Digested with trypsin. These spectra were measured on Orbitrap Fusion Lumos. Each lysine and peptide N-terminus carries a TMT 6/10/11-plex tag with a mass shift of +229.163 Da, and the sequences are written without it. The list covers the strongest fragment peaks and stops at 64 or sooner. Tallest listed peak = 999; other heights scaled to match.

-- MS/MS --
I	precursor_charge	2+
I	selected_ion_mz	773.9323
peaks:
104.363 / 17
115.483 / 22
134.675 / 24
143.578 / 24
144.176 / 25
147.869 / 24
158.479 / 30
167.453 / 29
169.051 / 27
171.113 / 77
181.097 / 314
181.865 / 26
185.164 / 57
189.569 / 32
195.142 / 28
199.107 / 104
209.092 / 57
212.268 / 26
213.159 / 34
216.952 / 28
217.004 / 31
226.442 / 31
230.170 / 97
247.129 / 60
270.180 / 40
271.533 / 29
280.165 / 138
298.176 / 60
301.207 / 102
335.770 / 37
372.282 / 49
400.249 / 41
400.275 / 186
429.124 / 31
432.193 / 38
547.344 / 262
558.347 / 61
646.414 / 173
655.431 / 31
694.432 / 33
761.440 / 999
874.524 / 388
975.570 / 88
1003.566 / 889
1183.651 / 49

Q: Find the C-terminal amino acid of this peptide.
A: Aspartate (D)

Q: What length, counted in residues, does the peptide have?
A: A total of 12 residues.

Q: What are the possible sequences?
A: AVFVDLEPTVID
Match confidence: 0.99

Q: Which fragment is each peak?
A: 247.13: y(2); 301.21: b(1); 400.28: b(2); 547.34: b(3); 646.41: b(4); 761.44: b(5); 874.52: b(6); 1003.57: b(7); 1183.65: b(9)-H2O; 372.28: a(2); 975.57: a(7); 171.11: PT-CO internal; 181.10: PT-H2O internal; 185.16: VI-CO internal; 199.11: PT internal; 213.16: VI internal; 280.17: PTV-H2O internal; 298.18: PTV internal; 230.17: whole tag